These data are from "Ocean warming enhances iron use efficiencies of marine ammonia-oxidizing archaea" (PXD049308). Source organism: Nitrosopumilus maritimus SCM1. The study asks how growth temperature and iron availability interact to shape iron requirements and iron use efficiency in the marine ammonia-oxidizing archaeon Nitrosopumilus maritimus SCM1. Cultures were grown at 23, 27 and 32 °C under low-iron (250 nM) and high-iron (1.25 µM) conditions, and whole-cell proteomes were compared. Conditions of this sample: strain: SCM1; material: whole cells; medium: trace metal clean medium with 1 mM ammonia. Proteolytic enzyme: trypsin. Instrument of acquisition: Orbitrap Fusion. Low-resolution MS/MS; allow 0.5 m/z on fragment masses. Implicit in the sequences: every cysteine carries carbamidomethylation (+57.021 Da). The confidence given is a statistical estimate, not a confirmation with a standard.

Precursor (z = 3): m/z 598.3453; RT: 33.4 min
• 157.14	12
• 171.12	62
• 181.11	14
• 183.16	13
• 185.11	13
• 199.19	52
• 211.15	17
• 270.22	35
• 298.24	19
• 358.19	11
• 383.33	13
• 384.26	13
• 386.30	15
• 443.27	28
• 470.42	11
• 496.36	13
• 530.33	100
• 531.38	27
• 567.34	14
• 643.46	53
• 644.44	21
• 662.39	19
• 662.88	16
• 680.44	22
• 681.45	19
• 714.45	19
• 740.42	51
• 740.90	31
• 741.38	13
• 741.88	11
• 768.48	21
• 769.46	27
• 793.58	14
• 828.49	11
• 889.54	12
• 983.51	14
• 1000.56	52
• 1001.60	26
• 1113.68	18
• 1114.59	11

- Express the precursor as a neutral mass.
  Applying (m/z − 1.00728) × 3 yields 1792.014 Da.

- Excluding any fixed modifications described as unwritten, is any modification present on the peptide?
  None.

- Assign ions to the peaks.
  a2 (171.12) | b2-H2O (181.11) | b2 (199.19) | b3 (270.22) | b4 (383.33) | y4 (386.30) | y5 (443.27) | b5 (470.42) | y6 (530.33) | y6 M+1 (531.38) | b6 (567.34) | y7 (643.46) | y7 M+1 (644.44) | y14 2+ or b7-H2O (662.39) | b7 (680.44) | y8 (714.45) | b8 (793.58) | y9 (828.49) | y11-NH3 (983.51) | y11 (1000.56) | y11 M+1 (1001.60) | y12 (1113.68) | y12 M+1 (1114.59)

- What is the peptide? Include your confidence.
  VVAISPLIGDNAISGPAAK (confidence 99%)

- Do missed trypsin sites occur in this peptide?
  Missed sites: 0.

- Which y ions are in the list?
  y4, y5, y6, y7, y8, y9, y11 and y12.

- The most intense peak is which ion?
  That peak, m/z 530.33, is y6: the last 6 residues (SGPAAK), charge 1+.

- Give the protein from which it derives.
  LPPG domain containing protein (Nmar_0626, A9A393), residues 230 to 248.